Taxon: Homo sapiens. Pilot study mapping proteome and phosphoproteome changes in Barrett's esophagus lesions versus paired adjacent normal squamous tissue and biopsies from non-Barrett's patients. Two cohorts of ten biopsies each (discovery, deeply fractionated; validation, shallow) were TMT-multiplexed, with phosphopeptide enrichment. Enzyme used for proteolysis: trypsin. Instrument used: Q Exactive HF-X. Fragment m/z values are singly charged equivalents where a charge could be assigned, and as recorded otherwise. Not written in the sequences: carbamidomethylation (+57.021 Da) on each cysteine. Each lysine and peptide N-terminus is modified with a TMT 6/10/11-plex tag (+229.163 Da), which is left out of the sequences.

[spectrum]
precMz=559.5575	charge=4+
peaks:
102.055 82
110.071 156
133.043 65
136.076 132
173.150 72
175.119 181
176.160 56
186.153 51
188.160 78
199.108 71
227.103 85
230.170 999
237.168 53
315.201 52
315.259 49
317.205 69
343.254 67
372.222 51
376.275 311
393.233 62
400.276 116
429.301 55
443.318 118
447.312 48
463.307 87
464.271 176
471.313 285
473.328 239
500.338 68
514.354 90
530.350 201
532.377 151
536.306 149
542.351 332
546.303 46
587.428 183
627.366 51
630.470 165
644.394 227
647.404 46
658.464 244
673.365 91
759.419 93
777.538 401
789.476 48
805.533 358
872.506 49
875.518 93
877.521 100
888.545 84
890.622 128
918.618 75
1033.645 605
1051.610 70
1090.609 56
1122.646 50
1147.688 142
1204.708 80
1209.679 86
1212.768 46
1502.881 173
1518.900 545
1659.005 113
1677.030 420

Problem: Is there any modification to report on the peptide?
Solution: No, none.

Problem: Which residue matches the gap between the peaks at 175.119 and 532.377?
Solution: gap=357.258; residue=lysine (K) with a TMT 6/10/11-plex tag; residue mass=357.258

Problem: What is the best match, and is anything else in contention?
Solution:
* LGAAPEEESAYVAGEKR [confident]

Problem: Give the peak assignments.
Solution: 230.170 = cleaved tag, 542.351 = b4, 471.313 = b3, 644.394 = y3-NH3, 175.119 = y1, 532.377 = y2, 136.076 = Imm-Y, 443.318 = a3, 400.276 = b2, 514.354 = a4, 1209.679 = y9, 888.545 = y6, 102.055 = Imm-E, 1051.610 = y7, 343.254 = b1, 1122.646 = y8, 315.259 = a1, 789.476 = y5

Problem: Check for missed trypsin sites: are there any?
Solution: 1, C-terminal to K16.

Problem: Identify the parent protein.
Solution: NSFL1 cofactor p47 (NSFL1C, Q9UNZ2), residues 157 to 173.

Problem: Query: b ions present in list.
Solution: b1, b2, b3 and b4.

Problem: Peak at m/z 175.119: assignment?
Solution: Peak at m/z 175.119, assigned y1: the last residue (R), charge 1+.